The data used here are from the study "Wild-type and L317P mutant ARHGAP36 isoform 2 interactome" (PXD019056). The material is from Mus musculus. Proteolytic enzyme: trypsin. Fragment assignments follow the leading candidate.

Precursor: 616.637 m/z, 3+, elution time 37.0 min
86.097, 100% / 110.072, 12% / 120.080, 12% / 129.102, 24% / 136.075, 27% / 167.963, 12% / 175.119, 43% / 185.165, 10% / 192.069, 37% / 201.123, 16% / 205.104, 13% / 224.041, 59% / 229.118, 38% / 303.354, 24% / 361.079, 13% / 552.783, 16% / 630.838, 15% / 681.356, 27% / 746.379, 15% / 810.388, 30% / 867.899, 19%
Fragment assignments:
y1 +R	175.119
y9²⁺	552.783
y11²⁺ +GV	630.838
y12²⁺ +T	681.356
y14²⁺ +EE	810.388
y15²⁺ +D	867.899
b2 +ID	229.118
a2	201.123
immonium L/I	86.097
Leading candidate: IDEETGVIETSDRLDR (0.90)
PTMs: none
Chemical formula: C75H126N22O32
Cleavages seen: 6 of 15
Protein match: FAT atypical cadherin 1 (Fat1, A0A1L1SQU7)
Residues: 1085-1100
Protein's organism: Mus musculus
Neutral mass: 1846.889 Da